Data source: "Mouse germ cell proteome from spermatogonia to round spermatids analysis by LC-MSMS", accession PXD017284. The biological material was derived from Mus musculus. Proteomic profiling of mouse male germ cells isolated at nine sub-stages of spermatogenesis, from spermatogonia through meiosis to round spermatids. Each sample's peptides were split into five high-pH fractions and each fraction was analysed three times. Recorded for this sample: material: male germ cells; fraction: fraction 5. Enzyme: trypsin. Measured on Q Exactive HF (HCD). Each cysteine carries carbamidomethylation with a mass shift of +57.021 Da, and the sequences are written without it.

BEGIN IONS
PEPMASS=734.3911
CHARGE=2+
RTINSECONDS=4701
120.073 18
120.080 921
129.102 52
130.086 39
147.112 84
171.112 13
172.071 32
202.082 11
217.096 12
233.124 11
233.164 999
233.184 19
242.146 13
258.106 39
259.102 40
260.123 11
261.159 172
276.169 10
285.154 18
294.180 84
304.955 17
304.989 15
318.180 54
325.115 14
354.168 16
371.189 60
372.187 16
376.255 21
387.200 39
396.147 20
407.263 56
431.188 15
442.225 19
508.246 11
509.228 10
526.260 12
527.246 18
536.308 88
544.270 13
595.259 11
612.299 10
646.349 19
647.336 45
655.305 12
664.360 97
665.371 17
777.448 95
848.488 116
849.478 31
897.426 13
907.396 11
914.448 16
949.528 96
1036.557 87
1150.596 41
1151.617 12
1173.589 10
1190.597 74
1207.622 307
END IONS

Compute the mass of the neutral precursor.
A neutral mass of 1466.768 Da follows from (m/z − 1.00728) × 2.

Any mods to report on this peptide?
None to report.

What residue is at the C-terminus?
Lysine [K].

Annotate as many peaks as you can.
120.080 is imm(F), 129.102 is y1-H2O, 130.086 is y1-NH3, 147.112 is y1, 171.112 is internal IG, 172.071 is internal GN, 202.082 is internal NS, 233.164 is a2, 242.146 is internal IQ, 258.106 is internal QE, 259.102 is internal GNS, 260.123 is internal STA, 261.159 is b2, 276.169 is y2-H2O, 285.154 is internal IGN, 294.180 is y2, 318.180 is b3, 371.189 is internal IQE, 372.187 is internal IGNS, 407.263 is y3, 442.225 is internal AIQE, 536.308 is y4, 646.349 is y5-H2O, 647.336 is y5-NH3, 664.360 is y5, 777.448 is y6, 848.488 is y7, 949.528 is y8, 1036.557 is y9, 1150.596 is y10, 1190.597 is y11-NH3, 1207.622 is y11

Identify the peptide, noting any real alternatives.
FIGNSTAIQELFK
Reliability: 0.99

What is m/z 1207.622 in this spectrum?
At m/z 1207.622 the ion is y11, which denotes the last 11 residues (GNSTAIQELFK), charge 1+.

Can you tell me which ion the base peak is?
The signal at m/z 233.164 is annotated a2: the first 2 residues (FI), charge 1+, minus CO.

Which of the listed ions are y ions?
y1, y2, y3, y4, y5, y6, y7, y8, y9, y10 and y11.

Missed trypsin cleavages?
The peptide contains none.